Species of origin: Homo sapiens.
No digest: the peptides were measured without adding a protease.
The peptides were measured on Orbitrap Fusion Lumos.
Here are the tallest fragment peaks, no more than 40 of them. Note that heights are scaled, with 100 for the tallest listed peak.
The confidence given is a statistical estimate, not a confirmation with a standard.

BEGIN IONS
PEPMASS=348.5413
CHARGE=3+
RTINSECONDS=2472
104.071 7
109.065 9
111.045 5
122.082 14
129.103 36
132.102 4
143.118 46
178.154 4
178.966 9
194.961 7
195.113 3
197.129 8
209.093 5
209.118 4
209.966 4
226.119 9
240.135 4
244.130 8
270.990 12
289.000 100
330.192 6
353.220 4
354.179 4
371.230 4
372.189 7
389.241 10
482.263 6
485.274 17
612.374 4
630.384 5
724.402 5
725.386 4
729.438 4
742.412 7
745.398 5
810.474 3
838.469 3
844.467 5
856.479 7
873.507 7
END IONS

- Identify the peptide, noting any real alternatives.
  GLDKQIKEI [98%]

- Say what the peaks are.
  132.102 y1; 389.241 y3; 630.384 y5; 873.507 y7; 371.230 y3-H2O; 612.374 y5-H2O; 856.479 y7-NH3; 143.118 a2; 372.189 internal-DKQ; 485.274 internal-LDKQ

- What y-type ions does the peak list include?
  y1, y3, y5 and y7.

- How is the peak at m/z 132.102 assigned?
  For m/z 132.102, the assignment is y1: the last residue (I), charge 1+.